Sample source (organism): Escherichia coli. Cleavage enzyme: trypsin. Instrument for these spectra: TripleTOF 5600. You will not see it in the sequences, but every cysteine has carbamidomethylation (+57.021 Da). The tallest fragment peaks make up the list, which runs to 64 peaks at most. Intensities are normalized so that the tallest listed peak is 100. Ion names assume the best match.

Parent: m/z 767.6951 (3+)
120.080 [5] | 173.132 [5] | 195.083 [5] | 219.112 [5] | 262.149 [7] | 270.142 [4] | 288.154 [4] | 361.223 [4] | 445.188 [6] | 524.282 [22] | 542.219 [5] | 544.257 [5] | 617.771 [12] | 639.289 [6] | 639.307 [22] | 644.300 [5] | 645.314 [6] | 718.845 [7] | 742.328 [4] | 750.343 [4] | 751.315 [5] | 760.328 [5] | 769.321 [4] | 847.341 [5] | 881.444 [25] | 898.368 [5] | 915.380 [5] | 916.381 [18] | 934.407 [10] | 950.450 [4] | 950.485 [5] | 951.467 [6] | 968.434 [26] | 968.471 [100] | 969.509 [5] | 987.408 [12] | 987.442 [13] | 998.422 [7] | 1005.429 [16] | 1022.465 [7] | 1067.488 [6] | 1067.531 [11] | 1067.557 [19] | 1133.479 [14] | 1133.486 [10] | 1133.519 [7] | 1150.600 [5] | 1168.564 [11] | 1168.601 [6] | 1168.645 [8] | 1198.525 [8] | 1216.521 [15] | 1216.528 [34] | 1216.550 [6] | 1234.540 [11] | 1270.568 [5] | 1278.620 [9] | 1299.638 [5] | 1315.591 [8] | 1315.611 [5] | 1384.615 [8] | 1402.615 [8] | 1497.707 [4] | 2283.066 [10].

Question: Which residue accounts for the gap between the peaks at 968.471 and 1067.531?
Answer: Here the gap is 99.060, a match for valine (V) with its residue mass of 99.068.

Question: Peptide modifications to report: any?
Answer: Nope.

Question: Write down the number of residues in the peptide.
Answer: It has 21 residues.

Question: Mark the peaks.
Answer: y2 +SR (262.149), y3 +V (361.223), y4 +Y (524.282), y5 +D (639.307), y7 +LE (881.444), y8 +S (968.471), y9 +V (1067.531), y10 +T (1168.601), b2 +FA (219.112), b5 +STH (544.257), b7 +TD (760.328), b9 +SS (934.407), b10 +A (1005.429), b11 +Q (1133.486), b12 +T (1234.540), b12 2+ (617.771), y6-H2O (750.343), y6-NH3 (751.315), y8-H2O (950.450), y11-H2O (1278.620), y13-H2O 2+ (718.845), b7-H2O (742.328), b9-H2O (916.381), b10-H2O (987.408), b12-H2O (1216.521), b13-H2O (1315.591), b14-H2O (1402.615), internal TVS (288.154), imm F (120.080)

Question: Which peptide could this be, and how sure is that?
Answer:
#1 FASTHTDSSAQTVSLEDYVSR (confidence 99%)